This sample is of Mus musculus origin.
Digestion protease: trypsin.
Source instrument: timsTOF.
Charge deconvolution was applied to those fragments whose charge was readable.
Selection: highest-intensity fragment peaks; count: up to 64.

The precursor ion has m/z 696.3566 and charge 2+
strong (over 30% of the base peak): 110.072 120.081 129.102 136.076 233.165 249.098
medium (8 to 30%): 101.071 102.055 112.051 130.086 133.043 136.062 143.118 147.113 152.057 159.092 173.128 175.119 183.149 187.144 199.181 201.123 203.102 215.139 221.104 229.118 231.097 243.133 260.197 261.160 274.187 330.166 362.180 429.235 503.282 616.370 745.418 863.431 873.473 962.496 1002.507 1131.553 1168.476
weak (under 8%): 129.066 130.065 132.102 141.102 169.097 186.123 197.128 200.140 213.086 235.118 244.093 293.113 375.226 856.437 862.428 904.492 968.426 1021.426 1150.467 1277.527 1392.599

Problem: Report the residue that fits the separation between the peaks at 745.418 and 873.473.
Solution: The gap amounts to 128.055; the matching residue is glutamine (Q) at residue mass 128.059.

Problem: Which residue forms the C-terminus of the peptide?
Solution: K (lysine).

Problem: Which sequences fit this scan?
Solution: FLEEQEIQDLK
ID confidence: near certain, 99%

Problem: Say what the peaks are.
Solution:
ion	m/z
imm Q	101.071
imm E	102.055
imm F	120.081
y1-H2O	129.102
y1-NH3	130.086
y1	147.113
a2	233.165
y2	260.197
b2	261.160
y3	375.226
y4	503.282
y5	616.370
y6	745.418
y7-NH3	856.437
y7	873.473
y8	1002.507
y9	1131.553

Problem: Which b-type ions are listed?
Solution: b2.

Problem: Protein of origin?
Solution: 6-phosphofructo-2-kinase/fructose-2,6-bisphosphatase 2 (Pfkfb2, P70265), residues 291 to 301 (shared; other genes: 1).

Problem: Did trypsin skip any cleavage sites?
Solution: No missed cleavages.